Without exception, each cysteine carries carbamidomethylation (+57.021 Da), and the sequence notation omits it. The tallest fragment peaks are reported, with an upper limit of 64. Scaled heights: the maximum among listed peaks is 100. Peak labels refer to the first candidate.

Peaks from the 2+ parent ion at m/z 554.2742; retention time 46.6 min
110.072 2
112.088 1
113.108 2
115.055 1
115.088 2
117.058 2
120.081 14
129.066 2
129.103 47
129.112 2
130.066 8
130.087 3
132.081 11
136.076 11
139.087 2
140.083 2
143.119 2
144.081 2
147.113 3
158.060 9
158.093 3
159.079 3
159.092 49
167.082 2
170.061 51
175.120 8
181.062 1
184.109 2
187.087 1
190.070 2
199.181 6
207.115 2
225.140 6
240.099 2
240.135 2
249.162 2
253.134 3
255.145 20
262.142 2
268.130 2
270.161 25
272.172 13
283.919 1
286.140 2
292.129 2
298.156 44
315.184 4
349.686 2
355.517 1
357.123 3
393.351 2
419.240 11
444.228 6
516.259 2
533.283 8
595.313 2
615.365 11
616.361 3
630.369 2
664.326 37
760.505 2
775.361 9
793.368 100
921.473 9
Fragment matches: 175.120 -> y(1)+ | 272.172 -> y(2)+ | 419.240 -> y(3)+ | 533.283 -> y(4)+ | 664.326 -> y(5)+ | 793.368 -> y(6)+ | 921.473 -> y(7)+ | 315.184 -> b(2)+ | 444.228 -> b(3)+ | 158.093 -> y(1)-NH3+ | 255.145 -> y(2)-NH3+ | 516.259 -> y(4)-NH3+ | 775.361 -> y(6)-H2O+ | 298.156 -> b(2)-NH3+ | 112.088 -> imm R-NH3 | 120.081 -> imm F | 159.092 -> imm W
Shortlist: {"WKEMNFPR": 0.99}
Calculated mass: 1106.5331 Da
Mass error: +0.6 ppm
Explained intensity: 57%
Bond coverage: 7 of 7
From protein: Poly(A)-specific ribonuclease PNLDC1 (PNLDC1, Q8NA58)
Location: 301-308
Protein's organism: Homo sapiens
Order not shown by the fragments: none

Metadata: The origin of the sample is Homo sapiens. Precursor fragmentation: HCD.